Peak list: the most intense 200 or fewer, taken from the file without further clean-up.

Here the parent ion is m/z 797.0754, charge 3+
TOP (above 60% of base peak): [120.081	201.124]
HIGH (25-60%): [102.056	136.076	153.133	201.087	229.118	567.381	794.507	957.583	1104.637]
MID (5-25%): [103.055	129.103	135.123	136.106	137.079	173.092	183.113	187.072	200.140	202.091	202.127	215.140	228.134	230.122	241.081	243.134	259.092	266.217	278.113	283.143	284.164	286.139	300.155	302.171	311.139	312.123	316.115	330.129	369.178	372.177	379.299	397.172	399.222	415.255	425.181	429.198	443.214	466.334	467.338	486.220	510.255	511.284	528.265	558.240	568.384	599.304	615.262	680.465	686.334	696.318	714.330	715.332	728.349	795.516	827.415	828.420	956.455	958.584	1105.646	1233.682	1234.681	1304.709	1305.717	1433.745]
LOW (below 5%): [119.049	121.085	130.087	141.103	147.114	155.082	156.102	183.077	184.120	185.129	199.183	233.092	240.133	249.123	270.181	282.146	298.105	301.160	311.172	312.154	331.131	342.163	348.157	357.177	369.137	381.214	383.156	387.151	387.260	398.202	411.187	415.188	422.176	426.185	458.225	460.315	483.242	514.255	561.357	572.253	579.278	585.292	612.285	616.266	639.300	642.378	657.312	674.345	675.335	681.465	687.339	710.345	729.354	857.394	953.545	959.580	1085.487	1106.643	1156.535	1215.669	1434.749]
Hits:
1) EVGEALEERQNIYC(cam)SLIIPR (medium)
Neutral mass: 2388.204 Da
Fragment ions: 201.124 = a(2), 229.118 = b(2), 136.076 = imm Y, 102.056 = a(1), 202.127 = a(2) M+1, 230.122 = b(2) M+1, 372.177 = internal-LEE, 728.349 = b(7), 397.172 = b(4)-18, 511.284 = y(8)^2+, 486.220 = b(5), 286.139 = b(3), 137.079 = imm Y M+1, 443.214 = internal-EALE, 599.304 = b(6), 857.394 = b(8), 458.225 = a(5), 710.345 = b(7)-18, 415.188 = b(4), 729.354 = b(7) M+1, 357.177 = internal-VGEA

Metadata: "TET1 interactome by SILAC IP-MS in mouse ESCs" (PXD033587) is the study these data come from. Sample origin: Mus musculus. Proteolysis was carried out with trypsin. The peptide ions were fragmented by HCD; the mass spectrometer was LTQ Orbitrap Velos.